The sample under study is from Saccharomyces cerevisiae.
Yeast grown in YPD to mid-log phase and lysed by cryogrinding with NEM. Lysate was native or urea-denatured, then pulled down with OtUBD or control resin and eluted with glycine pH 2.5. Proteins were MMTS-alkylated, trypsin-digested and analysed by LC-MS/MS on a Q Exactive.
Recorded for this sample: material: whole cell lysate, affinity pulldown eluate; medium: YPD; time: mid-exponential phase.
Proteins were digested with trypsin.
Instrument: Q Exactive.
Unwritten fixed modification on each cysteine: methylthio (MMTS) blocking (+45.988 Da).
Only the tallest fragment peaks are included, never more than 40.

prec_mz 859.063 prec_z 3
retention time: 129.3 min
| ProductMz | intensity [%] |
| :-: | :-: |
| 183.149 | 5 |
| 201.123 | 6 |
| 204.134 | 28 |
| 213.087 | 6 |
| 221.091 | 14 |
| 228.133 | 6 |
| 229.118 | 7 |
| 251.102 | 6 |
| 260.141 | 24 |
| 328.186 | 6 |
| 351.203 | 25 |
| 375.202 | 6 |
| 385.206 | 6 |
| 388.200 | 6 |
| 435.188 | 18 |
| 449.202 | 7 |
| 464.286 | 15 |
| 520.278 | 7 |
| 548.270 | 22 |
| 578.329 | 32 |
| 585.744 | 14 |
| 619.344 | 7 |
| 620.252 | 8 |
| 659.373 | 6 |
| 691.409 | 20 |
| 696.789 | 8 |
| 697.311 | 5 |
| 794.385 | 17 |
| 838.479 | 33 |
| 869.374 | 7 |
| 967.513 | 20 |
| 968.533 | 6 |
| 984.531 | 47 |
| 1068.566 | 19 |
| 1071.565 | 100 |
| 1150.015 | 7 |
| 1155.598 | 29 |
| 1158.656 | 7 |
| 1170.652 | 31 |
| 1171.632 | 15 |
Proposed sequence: MKQEQSHEGDSYSTEFINLFGK (0.99)
Modified residues: none
Elemental formula: C112H167N29O39S
Theoretical neutral mass: 2574.1697 Da
Bonds covered: 12 of 21
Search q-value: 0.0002
Source protein: Transcriptional activator of sulfur metabolism MET4 (MET4, P32389)
Neutral mass: 2574.167 Da
Order not fixed by the main ion series: M1-K2, E4-D10, S11-Y12, G21-K22
Assigned peaks: 204.134 y2, 228.133 int IN, 251.102 int SY, 260.141 b2, 351.203 y3, 375.202 int FIN, 388.200 b3, 464.286 y4, 578.329 y5, 585.744 b10++, 620.252 b11-H2O++, 691.409 y6, 838.479 y7, 967.513 y8, 1068.566 y9, 1150.015 y20-NH3++, 1155.598 y10